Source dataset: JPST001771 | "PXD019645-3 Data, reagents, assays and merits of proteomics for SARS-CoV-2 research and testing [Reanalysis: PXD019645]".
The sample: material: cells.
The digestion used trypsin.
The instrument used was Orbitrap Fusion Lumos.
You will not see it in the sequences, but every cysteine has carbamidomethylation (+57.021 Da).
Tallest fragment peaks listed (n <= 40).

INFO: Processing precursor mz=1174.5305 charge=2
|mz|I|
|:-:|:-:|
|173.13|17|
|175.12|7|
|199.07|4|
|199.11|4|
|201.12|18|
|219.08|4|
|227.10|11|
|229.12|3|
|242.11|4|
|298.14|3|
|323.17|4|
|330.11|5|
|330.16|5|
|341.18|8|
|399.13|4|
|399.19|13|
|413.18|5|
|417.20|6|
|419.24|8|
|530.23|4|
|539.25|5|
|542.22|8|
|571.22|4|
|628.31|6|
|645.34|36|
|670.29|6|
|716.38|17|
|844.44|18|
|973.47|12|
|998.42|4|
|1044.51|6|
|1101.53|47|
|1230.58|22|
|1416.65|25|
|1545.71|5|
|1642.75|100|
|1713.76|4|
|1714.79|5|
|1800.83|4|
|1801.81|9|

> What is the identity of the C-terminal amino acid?
Arginine, symbol R.

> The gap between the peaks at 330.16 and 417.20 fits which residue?
With a residue mass of 87.03, serine (S) matches the gap of 87.04.

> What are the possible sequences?
TVESMSAPEWEGAEQAPELMR
Estimated confidence: 99%

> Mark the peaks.
1642.75 [y14]; 1101.53 [y10]; 645.34 [y5]; 1416.65 [y12]; 1230.58 [y11]; 844.44 [y7]; 201.12 [b2]; 173.13 [a2]; 716.38 [y6]; 399.19 [b4-H2O]; 973.47 [y8]; 227.10 [internal PE]; 542.22 [internal PEWE]; 419.24 [y3]; 175.12 [y1]; 628.31 [y5-NH3]; 1044.51 [y9]; 417.20 [b4]; 1545.71 [y13]; 330.16 [b3]; 530.23 [b5-H2O]; 199.11 [internal PE-CO]; 1800.83 [y16]; 219.08 [internal SM]; 229.12 [internal VE]; 298.14 [internal APE]